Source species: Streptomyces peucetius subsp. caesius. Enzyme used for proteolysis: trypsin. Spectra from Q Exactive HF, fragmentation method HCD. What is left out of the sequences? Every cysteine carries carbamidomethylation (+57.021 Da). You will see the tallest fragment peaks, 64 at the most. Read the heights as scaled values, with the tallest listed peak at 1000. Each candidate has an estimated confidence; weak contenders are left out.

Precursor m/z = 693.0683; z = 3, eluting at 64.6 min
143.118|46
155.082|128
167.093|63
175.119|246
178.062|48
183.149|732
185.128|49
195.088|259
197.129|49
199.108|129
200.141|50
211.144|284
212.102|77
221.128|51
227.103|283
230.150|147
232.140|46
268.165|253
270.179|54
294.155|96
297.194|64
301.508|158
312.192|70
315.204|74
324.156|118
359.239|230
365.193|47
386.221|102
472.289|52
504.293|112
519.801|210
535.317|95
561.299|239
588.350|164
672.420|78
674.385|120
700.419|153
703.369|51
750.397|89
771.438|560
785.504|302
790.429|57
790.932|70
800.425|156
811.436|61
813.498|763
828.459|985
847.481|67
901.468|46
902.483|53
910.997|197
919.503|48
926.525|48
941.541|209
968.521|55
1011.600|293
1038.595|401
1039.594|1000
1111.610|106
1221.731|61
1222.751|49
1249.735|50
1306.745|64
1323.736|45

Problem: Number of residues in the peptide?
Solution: 19 residues.

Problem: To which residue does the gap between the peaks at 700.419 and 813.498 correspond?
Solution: Delta = 113.079; match: leucine or isoleucine (L/I) (residue mass 113.084).

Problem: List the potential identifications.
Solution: {"FTVRPVLPEPLGPLSDLAR": "99%"}

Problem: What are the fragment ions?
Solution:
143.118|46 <unassigned>
155.082|128 <GP internal>
167.093|63 <unassigned>
175.119|246 <y1>
178.062|48 <unassigned>
183.149|732 <LP-CO internal>
185.128|49 <LA internal>
195.088|259 <unassigned>
197.129|49 <PV internal>
199.108|129 <PE-CO internal>
200.141|50 <unassigned>
211.144|284 <LP internal>
212.102|77 <unassigned>
221.128|51 <a2>
227.103|283 <PE internal>
230.150|147 <unassigned>
232.140|46 <unassigned>
268.165|253 <PLG internal>
270.179|54 <unassigned>
294.155|96 <unassigned>
297.194|64 <unassigned>
301.508|158 <unassigned>
312.192|70 <unassigned>
315.204|74 <unassigned>
324.156|118 <PEP internal>
359.239|230 <y3>
365.193|47 <unassigned>
386.221|102 <y7(2+)>
472.289|52 <unassigned>
504.293|112 <b4>
519.801|210 <y10(2+)>
535.317|95 <unassigned>
561.299|239 <y5>
588.350|164 <unassigned>
672.420|78 <a6>
674.385|120 <y6>
700.419|153 <b6>
703.369|51 <unassigned>
750.397|89 <unassigned>
771.438|560 <y7>
785.504|302 <a7>
790.429|57 <unassigned>
790.932|70 <unassigned>
800.425|156 <unassigned>
811.436|61 <y8-NH3>
813.498|763 <b7>
828.459|985 <y8>
847.481|67 <unassigned>
901.468|46 <unassigned>
902.483|53 <unassigned>
910.997|197 <unassigned>
919.503|48 <unassigned>
926.525|48 <unassigned>
941.541|209 <y9>
968.521|55 <unassigned>
1011.600|293 <a9>
1038.595|401 <y10>
1039.594|1000 <b9>
1111.610|106 <unassigned>
1221.731|61 <a11>
1222.751|49 <unassigned>
1249.735|50 <b11>
1306.745|64 <b12>
1323.736|45 <unassigned>

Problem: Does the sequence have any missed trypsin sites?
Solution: No missed sites.

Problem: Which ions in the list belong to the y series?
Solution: y1, y3, y5, y6, y7, y8, y9 and y10.

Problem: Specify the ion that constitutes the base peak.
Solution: The annotation at m/z 1039.594 is b9, which stands for the first 9 residues (FTVRPVLPE), charge 1+.